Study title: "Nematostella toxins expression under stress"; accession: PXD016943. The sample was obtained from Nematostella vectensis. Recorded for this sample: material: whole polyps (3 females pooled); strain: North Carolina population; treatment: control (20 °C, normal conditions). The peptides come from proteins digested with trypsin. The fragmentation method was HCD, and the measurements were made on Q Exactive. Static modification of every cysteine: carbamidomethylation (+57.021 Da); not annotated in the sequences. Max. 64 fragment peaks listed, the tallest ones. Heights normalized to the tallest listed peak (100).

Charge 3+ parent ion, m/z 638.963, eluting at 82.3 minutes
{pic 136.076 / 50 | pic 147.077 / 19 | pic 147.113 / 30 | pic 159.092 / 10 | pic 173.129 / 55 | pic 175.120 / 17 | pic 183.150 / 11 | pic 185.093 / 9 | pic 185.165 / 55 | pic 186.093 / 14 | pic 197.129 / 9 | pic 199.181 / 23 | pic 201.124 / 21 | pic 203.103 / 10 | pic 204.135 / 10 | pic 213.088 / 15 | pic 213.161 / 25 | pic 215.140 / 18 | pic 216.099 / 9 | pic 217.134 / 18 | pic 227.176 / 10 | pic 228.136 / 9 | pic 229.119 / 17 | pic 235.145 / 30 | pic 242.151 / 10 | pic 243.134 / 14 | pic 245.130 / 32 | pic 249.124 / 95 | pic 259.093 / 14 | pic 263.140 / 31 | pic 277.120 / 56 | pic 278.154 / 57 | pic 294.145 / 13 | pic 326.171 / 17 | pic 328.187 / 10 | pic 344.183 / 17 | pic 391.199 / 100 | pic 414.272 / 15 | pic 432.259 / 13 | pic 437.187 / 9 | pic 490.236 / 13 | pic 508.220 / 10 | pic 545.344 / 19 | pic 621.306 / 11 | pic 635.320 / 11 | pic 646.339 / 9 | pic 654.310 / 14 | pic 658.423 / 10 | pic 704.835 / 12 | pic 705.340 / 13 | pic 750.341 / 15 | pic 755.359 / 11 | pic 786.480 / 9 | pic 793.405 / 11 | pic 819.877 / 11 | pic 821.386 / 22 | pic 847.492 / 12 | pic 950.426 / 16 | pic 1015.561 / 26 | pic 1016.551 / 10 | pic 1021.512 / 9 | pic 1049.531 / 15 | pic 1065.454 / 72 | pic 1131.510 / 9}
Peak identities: 147.11: y1, 249.12: a2, 277.12: b2, 278.15: y2, 490.24: y4, 646.34: y5, 654.31: y11^2, 704.84: y12^2, 705.34: y12^2 iso1, 755.36: y13^2, 793.41: y6, 819.88: y14^2, 1021.51: y8
Suggested sequence: FEETTGNDDLFRPDMK (confident)
Modified residues: none | Chemical formula: C82H123N21O30S | Share of listed intensity explained: 25% | Bonds covered: 10 of 15 | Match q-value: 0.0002 | From protein: PX domain-containing protein (NEMVEDRAFT_v1g220885, A7T1E5) | Observed mass: 1913.867 Da | Residues whose order the peaks leave open: F1-E2, G6-D8, D9-L10, P13-D14